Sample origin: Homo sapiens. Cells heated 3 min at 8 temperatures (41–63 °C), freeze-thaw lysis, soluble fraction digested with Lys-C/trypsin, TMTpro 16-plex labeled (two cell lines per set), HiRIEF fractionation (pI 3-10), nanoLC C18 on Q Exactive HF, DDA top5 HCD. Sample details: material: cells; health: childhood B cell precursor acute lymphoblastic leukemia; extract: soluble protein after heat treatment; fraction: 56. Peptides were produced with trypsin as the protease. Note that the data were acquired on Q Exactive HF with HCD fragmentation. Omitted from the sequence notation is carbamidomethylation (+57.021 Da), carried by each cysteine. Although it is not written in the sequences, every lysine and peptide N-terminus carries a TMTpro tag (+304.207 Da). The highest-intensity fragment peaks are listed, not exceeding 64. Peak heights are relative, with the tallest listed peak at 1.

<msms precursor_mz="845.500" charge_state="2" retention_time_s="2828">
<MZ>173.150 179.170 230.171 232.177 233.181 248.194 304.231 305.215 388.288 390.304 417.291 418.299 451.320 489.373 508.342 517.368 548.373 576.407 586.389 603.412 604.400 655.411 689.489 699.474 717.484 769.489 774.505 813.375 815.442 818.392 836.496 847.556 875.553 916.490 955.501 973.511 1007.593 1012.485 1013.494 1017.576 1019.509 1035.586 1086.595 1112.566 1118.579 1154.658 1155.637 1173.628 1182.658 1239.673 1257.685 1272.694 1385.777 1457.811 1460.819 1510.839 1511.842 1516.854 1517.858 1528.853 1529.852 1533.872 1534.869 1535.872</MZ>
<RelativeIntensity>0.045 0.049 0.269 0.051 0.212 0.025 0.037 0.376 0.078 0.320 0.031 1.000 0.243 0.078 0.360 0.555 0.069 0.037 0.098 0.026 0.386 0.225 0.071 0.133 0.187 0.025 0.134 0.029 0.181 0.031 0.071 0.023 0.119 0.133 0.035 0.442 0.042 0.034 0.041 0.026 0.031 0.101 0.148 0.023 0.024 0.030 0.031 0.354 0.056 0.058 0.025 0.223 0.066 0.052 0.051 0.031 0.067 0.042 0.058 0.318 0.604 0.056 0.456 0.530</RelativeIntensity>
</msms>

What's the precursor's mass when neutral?
Applying (m/z − 1.00728) × 2 yields 1688.985 Da.

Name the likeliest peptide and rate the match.
LVSLGTCFGK (99%)

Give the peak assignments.
305.215: tag ion, 390.304: a1, 418.299: b1, 451.320: y1, 489.373: a2, 508.342: y2, 517.368: b2, 576.407: a3, 586.389: b3-H2O, 604.400: b3, 655.411: y3, 689.489: a4, 699.474: b4-H2O, 717.484: b4, 774.505: b5, 815.442: y4, 836.496: prec-H2O^2, 847.556: a6, 875.553: b6, 916.490: y5, 955.501: y6-H2O, 973.511: y6, 1007.593: a7, 1017.576: b7-H2O, 1035.586: b7, 1086.595: y7, 1154.658: a8, 1173.628: y8, 1182.658: b8, 1239.673: b9, 1272.694: y9

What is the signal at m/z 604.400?
mz=604.400; ion=b3; description=the first 3 residues (LVS), charge 1+

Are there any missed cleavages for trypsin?
Zero missed sites.